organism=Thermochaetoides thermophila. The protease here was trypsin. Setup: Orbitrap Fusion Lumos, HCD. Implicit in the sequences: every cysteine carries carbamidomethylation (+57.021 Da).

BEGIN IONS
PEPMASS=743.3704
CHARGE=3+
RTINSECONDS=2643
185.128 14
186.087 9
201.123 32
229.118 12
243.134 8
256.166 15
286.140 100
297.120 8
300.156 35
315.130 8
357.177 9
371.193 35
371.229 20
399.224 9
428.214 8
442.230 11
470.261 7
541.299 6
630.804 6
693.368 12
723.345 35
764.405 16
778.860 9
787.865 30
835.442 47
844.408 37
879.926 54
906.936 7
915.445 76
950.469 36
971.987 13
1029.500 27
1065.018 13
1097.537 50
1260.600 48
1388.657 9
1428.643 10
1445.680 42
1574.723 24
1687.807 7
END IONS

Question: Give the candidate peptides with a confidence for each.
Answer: VADIAALEGQYFDAANRFEK (confidence 99%)

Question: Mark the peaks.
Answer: 693.368 y(5), 764.405 y(6), 835.442 y(7), 950.469 y(8), 1097.537 y(9), 1260.600 y(10), 630.804 y(10)^2+, 1388.657 y(11), 1445.680 y(12), 723.345 y(12)^2+, 1574.723 y(13), 787.865 y(13)^2+, 1687.807 y(14), 844.408 y(14)^2+, 879.926 y(15)^2+, 915.445 y(16)^2+, 971.987 y(17)^2+, 1029.500 y(18)^2+, 1065.018 y(19)^2+, 286.140 b(3), 399.224 b(4), 470.261 b(5), 541.299 b(6), 1428.643 y(12)-NH3, 778.860 y(13)-H2O^2+, 906.936 y(16)-NH3^2+, 371.229 a(4), 185.128 int(IA), 186.087 int(GQ), 201.123 int(DI-CO), 229.118 int(DI), 243.134 int(LE), 256.166 int(IAA), 297.120 int(EGQ-H2O), 300.156 int(ADI), 315.130 int(EGQ), 371.193 int(ADIA), 428.214 int(LEGQ)

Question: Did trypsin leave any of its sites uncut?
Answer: The missed-cleavage count is 1, with no cut after R17.

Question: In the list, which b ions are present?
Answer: b3, b4, b5 and b6.

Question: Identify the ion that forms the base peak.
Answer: The m/z 286.140 peak is b(3), meaning the first 3 residues (VAD), charge 1+.